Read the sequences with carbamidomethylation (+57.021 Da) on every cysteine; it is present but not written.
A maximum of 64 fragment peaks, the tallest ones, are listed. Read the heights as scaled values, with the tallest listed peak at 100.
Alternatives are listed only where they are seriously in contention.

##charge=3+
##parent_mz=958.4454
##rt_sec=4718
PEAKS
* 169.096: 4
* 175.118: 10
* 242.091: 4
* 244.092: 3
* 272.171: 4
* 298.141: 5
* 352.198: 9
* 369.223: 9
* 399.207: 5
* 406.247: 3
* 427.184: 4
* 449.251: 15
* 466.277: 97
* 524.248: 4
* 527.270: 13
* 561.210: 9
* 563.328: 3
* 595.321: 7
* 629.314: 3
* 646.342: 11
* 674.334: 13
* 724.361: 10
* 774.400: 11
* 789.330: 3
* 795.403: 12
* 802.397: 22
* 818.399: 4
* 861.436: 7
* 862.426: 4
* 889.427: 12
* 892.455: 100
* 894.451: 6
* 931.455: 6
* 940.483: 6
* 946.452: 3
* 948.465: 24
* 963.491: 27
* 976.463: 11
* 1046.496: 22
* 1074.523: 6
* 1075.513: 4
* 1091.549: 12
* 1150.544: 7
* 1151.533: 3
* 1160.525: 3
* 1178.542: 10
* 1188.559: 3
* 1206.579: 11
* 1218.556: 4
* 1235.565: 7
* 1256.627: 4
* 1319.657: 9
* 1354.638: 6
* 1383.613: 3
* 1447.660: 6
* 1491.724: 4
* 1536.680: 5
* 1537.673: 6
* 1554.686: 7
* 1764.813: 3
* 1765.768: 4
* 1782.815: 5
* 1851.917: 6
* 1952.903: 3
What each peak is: y1 (175.12), y2 (272.17), y3 (369.22), y4 (466.28), y5 (595.32), y6 (724.36), y7 (795.40), y8 (892.46), y9 (963.49), y10 (1091.55), y11 (1206.58), y12 (1319.66), y14 (1491.72), b3 (399.21), b4 (527.27), b5 (674.33), b6 (802.40), b7 (889.43), b8 (976.46), b9 (1178.54), b10 (1235.57), b13 (1554.69), b15 (1782.82), y3-17 (352.20), y4-17 (449.25), y9-17 (946.45), y10-17 (1074.52), y11-18 (1188.56), b9-18 (1160.53), b13-18 (1536.68), b13-17 (1537.67), b15-17 (1765.77), a5 (646.34), a6 (774.40), a7 (861.44), a8 (948.47), a9 (1150.54), internal-AP (169.10), internal-DQ (244.09), internal-PAE (298.14), internal-PAEE (427.18)
Putative IDs:
  RNQQFQSSW[+15.9949]GFGDLDQAPAEEPPPR - strong, 90%
Modified residues: oxidation on W9
Formula: C125H181N37O42
Monoisotopic mass: 2872.3165 Da
Mass error: -0.7 ppm
Bond coverage: 21 of 24
Source protein: Uncharacterized protein (g.33585, A0A1B6ERD3)
Protein positions: 80-104
Neutral mass: 2872.314 Da

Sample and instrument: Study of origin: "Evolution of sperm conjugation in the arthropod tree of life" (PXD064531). Sample conditions: organism: Cuerna striata; material: spermatostyles (pooled from several males); extract: SDS-PAGE gel slice, in-gel tryptic digest; fraction: gel slice 2. For digestion, trypsin was used. These spectra were measured on Orbitrap Fusion Lumos.